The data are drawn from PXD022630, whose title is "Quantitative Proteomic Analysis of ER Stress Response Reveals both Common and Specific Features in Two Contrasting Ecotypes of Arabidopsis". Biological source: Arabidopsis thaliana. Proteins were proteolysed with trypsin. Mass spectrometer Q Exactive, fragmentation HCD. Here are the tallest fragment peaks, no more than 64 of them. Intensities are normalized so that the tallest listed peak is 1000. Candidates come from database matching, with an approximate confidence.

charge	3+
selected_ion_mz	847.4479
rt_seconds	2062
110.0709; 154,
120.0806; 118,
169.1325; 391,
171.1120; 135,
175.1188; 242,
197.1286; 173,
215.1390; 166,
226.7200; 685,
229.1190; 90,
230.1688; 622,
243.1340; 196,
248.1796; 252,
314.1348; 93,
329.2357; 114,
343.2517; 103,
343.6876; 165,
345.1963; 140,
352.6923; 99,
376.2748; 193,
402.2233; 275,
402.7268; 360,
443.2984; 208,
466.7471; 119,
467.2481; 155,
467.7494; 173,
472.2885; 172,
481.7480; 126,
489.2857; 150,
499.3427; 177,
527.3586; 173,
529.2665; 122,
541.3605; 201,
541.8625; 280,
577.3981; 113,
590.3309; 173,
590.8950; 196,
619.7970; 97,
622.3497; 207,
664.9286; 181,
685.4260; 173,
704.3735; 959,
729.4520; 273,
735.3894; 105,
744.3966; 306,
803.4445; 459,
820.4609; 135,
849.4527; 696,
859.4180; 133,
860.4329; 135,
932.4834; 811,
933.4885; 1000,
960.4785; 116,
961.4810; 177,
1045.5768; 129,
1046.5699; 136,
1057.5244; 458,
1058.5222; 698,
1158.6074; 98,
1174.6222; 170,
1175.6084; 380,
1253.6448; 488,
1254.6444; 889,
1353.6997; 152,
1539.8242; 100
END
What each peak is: 175.12 = y1, 230.17 = tag ion, 314.13 = internal PTD, 472.29 = y4, 489.29 = b3, 529.27 = y10++, 590.33 = b4, 704.37 = b5, 744.40 = y7, 803.44 = b6, 859.42 = y8, 860.43 = y16-H2O++, 932.48 = b7, 960.48 = y9, 1045.58 = b8, 1046.57 = b8 M+1, 1057.52 = y10, 1174.62 = b9, 1253.64 = y12
Peptide call: [+229.1629]-STATNVEIELPVPTDASNPTVR
Confidence: confident, 99%
Chemical formula: C106[13C]4H183N28[15N]O39 | Monoisotopic mass: 2539.3333 Da | Matched intensity: 35% | Residues whose order the peaks leave open: S1-A3, P11-V12, A16-N18, P19-V21